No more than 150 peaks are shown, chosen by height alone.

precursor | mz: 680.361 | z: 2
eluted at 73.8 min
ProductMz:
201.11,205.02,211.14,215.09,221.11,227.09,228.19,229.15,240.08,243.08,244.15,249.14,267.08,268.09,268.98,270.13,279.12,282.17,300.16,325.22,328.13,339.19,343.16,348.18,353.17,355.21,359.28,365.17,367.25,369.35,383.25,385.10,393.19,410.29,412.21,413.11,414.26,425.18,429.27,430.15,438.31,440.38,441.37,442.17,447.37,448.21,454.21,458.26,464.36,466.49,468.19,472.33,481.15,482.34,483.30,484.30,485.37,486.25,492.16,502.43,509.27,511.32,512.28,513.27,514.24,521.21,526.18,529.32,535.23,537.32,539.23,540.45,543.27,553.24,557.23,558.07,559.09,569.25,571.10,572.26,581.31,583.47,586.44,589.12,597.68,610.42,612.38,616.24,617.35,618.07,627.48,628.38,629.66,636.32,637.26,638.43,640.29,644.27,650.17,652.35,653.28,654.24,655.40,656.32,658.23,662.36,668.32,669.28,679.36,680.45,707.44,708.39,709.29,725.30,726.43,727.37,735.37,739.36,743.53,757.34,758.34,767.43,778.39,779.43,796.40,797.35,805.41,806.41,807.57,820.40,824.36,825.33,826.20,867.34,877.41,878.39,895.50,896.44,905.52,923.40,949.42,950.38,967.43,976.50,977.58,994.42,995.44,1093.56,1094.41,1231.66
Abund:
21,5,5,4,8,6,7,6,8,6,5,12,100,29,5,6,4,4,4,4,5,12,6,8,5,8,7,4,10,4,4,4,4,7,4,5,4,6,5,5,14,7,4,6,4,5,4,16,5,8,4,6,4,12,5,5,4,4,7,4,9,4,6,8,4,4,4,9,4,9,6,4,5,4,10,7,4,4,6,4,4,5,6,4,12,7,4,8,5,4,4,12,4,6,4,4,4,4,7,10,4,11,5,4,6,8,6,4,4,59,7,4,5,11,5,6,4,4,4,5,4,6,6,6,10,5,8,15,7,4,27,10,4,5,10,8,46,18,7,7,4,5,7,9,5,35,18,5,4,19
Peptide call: AVGPIVDGDAVVTF (prob. 99%)
Neutral mass: 1358.707 Da; Termini: one end was not made by the enzyme; Stretches of unproven order: A1-G3, T13-F14
Peak assignments: 267.08: y2 | 228.19: b3 | 325.22: b4 | 438.31: b5 | 537.32: b6 | 652.35: b7 | 709.29: b8 | 824.36: b9 | 895.50: b10 | 994.42: b11 | 1093.56: b12 | 249.14: y2-H2O | 348.18: y3-H2O | 805.41: y8-H2O | 806.41: b9-H2O | 877.41: b10-H2O | 976.50: b11-H2O | 410.29: a5 | 509.27: a6 | 796.40: a9 | 653.28: b7 M+1 | 807.57: b9-H2O M+1 | 825.33: b9 M+1 | 896.44: b10 M+1 | 977.58: b11-H2O M+1 | 995.44: b11 M+1 | 1094.41: b12 M+1

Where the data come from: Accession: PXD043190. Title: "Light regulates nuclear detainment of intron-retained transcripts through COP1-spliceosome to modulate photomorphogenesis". This sample is of Arabidopsis thaliana origin. Experimental condition: genotype: DCS6 overexpression (YFP tag); treatment: immunoprecipitation bait DCS6 (YFP tag). Peptides were generated by digestion with trypsin. Mass spectrometer Orbitrap Fusion, fragmentation HCD. Fragment tolerance: 0.5 m/z.